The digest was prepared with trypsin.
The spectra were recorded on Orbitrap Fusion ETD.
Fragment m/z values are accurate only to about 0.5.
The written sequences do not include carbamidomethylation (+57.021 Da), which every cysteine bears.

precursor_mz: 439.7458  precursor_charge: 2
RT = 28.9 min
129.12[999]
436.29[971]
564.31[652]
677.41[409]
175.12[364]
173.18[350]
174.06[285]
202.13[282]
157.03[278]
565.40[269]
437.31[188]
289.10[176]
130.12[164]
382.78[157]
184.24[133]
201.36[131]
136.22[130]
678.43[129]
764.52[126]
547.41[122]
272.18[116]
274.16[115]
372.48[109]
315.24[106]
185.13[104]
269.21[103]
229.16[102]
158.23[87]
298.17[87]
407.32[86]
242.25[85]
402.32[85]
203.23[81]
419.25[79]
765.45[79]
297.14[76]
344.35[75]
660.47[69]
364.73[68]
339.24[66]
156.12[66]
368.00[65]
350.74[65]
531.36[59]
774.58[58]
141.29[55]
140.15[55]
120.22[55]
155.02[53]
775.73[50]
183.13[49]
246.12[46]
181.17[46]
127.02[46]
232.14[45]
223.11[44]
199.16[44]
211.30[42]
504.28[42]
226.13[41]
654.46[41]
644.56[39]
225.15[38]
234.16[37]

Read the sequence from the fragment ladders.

The precursor ion at m/z 439.7458 carries charge 2+, so its neutral mass is 877.477 Da.

y series, C-terminal residue first, counted from water plus a proton (19.018):
y1 175.12: +156.10 = R
y2 289.10: +113.98 = N
y3 436.29: +147.19 = F
y4 564.31: +128.02 = K/Q
y5 677.41: +113.10 = L/I
y6 764.52: +87.11 = S
Spacing between the final y ion and MH+: 113.96 = N

The b ions, taken from the N-terminus, build up from a proton (1.007):
b2 202.13: +201.12 = a gap that fits N + S (order open)
b3 315.24: +113.11 = L/I

Matched to NSLKFNR, 877.477 Da calc. The steps do not tell L from I or K from Q, so the letters chosen there are not shown by the ladders.

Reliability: almost certain, 99%
Annotation:
* 120.22 = immonium F
* 175.12 = y1
* 202.13 = b2
* 272.18 = y2-17
* 289.10 = y2
* 297.14 = b3-18
* 298.17 = b3-17
* 315.24 = b3
* 339.24 = y5^2+
* 382.78 = y6^2+
* 419.25 = y3-17
* 436.29 = y3
* 437.31 = y3 isotope
* 564.31 = y4
* 565.40 = y4 isotope
* 660.47 = y5-17
* 677.41 = y5
* 678.43 = y5 isotope
* 764.52 = y6
* 765.45 = y6 isotope